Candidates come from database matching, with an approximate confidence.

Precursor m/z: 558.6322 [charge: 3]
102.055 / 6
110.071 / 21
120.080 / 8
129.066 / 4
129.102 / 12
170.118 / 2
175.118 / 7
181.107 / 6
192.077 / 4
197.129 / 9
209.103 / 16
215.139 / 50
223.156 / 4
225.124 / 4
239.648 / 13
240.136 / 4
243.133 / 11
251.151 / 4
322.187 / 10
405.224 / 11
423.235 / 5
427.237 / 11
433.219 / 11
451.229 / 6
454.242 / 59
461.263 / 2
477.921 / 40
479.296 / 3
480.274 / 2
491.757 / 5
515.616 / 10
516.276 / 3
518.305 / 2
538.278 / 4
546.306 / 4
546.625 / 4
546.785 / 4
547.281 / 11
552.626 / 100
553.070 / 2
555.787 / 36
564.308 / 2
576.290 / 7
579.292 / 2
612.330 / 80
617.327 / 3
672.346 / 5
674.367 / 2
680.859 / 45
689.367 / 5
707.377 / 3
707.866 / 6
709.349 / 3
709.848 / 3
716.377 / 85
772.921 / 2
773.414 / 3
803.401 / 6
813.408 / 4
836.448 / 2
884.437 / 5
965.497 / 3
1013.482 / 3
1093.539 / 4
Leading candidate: EIAHIQEFIDRFR
Chance of being right: 99%
PTMs: none
Matched intensity: 87%
Cleavages seen: 10 of 12
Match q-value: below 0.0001
Source protein: ABC transporter related (Amuc_0996, B2UQT9)
Location: 258-270
Taxon: Akkermansia muciniphila
Measured neutral mass: 1672.875 Da
Residues whose order the peaks leave open: F8-D10
Peak annotations:
102.055 / 6 [a1]
110.071 / 21 [Imm-H]
120.080 / 8 [Imm-F]
129.066 / 4 [?]
129.102 / 12 [?]
170.118 / 2 [?]
175.118 / 7 [y1]
181.107 / 6 [int AH-CO]
192.077 / 4 [?]
197.129 / 9 [?]
209.103 / 16 [int AH]
215.139 / 50 [a2]
223.156 / 4 [int HI-CO]
225.124 / 4 [b2-H2O]
239.648 / 13 [y3 2+]
240.136 / 4 [?]
243.133 / 11 [b2]
251.151 / 4 [int HI]
322.187 / 10 [y2]
405.224 / 11 [?]
423.235 / 5 [a4]
427.237 / 11 [y6 2+]
433.219 / 11 [b4-H2O]
451.229 / 6 [b4]
454.242 / 59 [y10 3+]
461.263 / 2 [y3-NH3]
477.921 / 40 [y11 3+]
479.296 / 3 [?]
480.274 / 2 [?]
491.757 / 5 [y7 2+]
515.616 / 10 [y12 3+]
516.276 / 3 [?]
518.305 / 2 [?]
538.278 / 4 [?]
546.306 / 4 [b5-H2O]
546.625 / 4 [?]
546.785 / 4 [y8-H2O 2+]
547.281 / 11 [?]
552.626 / 100 [prec-H2O 3+]
553.070 / 2 [?]
555.787 / 36 [y8 2+]
564.308 / 2 [b5]
576.290 / 7 [y4-NH3]
579.292 / 2 [?]
612.330 / 80 [y9 2+]
617.327 / 3 [?]
672.346 / 5 [y10-NH3 2+]
674.367 / 2 [b6-H2O]
680.859 / 45 [y10 2+]
689.367 / 5 [y5-NH3]
707.377 / 3 [y11-H2O 2+]
707.866 / 6 [y11-NH3 2+]
709.349 / 3 [?]
709.848 / 3 [?]
716.377 / 85 [y11 2+]
772.921 / 2 [y12 2+]
773.414 / 3 [?]
803.401 / 6 [b7-H2O]
813.408 / 4 [?]
836.448 / 2 [y6-NH3]
884.437 / 5 [?]
965.497 / 3 [?]
1013.482 / 3 [?]
1093.539 / 4 [y8-NH3]

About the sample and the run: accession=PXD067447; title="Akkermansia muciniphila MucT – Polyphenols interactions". Taxonomy: Akkermansia muciniphila ATCC BAA-835. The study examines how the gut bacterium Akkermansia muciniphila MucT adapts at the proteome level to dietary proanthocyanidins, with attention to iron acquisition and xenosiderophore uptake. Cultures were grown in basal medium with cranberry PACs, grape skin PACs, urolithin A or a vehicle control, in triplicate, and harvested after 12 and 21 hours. Sample details: strain: MucT (ATCC BAA-835); material: cells; medium: basal medium; treatment: vehicle control; time: 21 h. Enzyme: trypsin. The mass spectrometer used was Orbitrap Exploris 480, with HCD as the fragmentation method.